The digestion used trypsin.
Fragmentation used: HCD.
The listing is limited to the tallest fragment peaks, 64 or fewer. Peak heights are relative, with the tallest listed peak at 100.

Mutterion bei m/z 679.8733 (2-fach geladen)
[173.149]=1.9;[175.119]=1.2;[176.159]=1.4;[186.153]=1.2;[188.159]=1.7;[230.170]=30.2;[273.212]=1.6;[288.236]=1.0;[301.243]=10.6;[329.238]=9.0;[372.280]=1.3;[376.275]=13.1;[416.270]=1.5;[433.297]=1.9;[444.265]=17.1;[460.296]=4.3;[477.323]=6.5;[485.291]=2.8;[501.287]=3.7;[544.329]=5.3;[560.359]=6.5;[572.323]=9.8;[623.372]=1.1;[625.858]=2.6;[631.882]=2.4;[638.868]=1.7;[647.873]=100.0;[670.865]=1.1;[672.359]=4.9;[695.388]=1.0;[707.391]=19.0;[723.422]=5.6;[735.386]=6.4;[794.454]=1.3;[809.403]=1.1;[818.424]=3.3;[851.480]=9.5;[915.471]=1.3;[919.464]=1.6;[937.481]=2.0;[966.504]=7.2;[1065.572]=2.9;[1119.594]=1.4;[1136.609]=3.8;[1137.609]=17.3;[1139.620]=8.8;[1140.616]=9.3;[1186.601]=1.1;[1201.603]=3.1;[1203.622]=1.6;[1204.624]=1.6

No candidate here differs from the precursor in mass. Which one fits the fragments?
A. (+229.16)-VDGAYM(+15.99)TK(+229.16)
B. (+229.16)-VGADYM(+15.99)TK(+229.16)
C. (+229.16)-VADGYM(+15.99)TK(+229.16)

Answer: A
For the b and y ions, the match counts are 8 for A, 5 for B and 5 for C.

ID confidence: confident
Interpreted peaks: 376.275 (y1 +K(+229.16)), 477.323 (y2 +T), 915.471 (y6), 329.238 (b1 +(+229.16)-V), 444.265 (b2 +D), 501.287 (b3 +G), 572.323 (b4 +A), 735.386 (b5 +Y), 460.296 (y2-NH3), 560.359 (y3-CH4SO), 723.422 (y4-CH4SO), 851.480 (y6-CH4SO), 966.504 (y7-CH4SO), 818.424 (b6-CH4SO), 301.243 (a1), 416.270 (a2), 544.329 (a4), 707.391 (a5), 647.873 (precursor-CH4SO 2+), 670.865 (precursor-H2O 2+), 230.170 (tag ion)